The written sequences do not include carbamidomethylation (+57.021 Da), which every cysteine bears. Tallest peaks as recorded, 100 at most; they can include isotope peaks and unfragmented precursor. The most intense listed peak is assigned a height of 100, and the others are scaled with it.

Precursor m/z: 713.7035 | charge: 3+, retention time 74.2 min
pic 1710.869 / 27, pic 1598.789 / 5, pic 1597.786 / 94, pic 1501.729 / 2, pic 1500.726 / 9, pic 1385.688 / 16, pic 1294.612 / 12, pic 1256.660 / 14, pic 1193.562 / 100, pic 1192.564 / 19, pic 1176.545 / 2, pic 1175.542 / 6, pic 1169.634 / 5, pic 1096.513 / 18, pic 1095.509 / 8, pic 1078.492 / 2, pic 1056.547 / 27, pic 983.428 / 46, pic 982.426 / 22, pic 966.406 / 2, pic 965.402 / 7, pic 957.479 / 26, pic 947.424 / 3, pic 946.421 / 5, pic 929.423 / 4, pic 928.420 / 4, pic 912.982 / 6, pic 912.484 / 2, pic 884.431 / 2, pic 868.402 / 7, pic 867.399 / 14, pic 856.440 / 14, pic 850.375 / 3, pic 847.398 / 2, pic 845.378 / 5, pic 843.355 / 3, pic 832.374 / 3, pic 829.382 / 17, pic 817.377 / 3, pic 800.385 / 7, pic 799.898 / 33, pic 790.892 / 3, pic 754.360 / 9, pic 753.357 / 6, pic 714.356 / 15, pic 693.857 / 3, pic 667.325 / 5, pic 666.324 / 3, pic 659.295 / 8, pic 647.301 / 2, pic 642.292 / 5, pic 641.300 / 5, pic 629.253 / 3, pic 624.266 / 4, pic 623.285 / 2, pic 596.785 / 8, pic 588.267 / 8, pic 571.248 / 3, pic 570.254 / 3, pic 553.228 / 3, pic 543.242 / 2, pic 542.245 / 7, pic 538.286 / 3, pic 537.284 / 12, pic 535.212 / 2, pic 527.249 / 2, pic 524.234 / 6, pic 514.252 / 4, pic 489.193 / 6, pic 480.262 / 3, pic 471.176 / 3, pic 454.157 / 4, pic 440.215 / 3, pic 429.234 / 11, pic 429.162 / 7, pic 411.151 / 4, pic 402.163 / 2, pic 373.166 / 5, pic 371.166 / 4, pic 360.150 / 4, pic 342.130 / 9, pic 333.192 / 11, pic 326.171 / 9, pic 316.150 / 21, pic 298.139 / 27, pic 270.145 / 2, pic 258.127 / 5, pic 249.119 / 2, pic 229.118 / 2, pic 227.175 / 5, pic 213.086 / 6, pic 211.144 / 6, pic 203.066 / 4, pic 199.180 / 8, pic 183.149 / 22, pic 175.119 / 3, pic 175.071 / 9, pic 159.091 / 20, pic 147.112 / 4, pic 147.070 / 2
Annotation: 1597.79 y13; 298.14 b3-H2O; 1710.87 y14; 1056.55 y8; 957.48 y7; 316.15 b3; 829.38 y6; 1256.66 y10; 429.23 b4; 342.13 int. PDE; 1500.73 y12; 175.07 a2; 326.17 int. IPD; 542.25 int. PDESI; 429.16 int. PDES; 1169.63 y9; 1598.79 y13 M+1; 203.07 b2; 570.25 int. KDYY; 175.12 y1; 1501.73 y12 M+1; 912.48 y15²⁺
Best hit: DSIIIPDESIVKDYYNVR
Estimated probability: 0.99
Mass error: -0.4 ppm | Intensity explained: 35% | Bond coverage: 11 of 17 | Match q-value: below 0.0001 | Neutral mass: 2138.089 Da | Residues the ladder does not order: D1-S2, D7-E8, D13-V17
Looks chimeric with: SSGQEVAWTPIDNSEGFWK, charge 3, m/z 713.33; its peaks: 147.11 y1; 333.19 y2; 360.15 b4; 480.26 y3; 489.19 b5; 537.28 y4; 588.27 b6; 659.30 b7; 666.32 y5; 753.36 y6; 845.38 b8; 867.40 y7; 946.42 b9; 982.43 y8; 1095.51 y9; 1192.56 y10

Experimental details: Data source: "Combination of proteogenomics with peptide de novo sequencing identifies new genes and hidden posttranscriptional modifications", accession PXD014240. The sample under study is from Sordaria macrospora. The sample: strain: R19027 (wild type); genotype: wild type; genome: PRJNA391581; material: mycelium; time: 7 days; medium: BMM liquid medium; method: trypsin digestion, pH 8. The proteins had been digested by trypsin.